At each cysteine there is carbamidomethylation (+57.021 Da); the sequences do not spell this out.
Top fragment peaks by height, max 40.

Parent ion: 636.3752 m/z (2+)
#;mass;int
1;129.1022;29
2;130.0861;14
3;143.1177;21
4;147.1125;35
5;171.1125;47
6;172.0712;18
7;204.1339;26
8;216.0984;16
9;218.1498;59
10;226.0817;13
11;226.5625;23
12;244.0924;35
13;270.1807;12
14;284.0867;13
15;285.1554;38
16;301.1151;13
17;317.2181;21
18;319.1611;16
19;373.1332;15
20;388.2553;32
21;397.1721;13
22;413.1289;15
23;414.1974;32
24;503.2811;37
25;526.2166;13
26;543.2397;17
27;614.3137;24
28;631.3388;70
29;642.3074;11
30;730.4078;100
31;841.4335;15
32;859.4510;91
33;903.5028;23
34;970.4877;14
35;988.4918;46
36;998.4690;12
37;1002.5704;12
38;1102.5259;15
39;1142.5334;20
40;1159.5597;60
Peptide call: GIVVTNGGGTIKR
ID confidence: 45%
Next best: ELPRM(+15.99)KIAVAK [15%]
More than one sequence is compatible with the scan.
Measured neutral mass: 1270.736 Da
Matched peaks for the first candidate: 171.11 b2; 903.50 y9; 143.12 a2; 270.18 b3; 1002.57 y10

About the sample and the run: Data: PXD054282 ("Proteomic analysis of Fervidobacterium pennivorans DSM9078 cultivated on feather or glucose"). The specimen is from Fervidobacterium pennivorans DSM 9078. Conditions of this sample: strain: DSM 9078; genome: CP003260. Proteins were cut into peptides with trypsin. Measurements were performed with Orbitrap Exploris 480 as the instrument.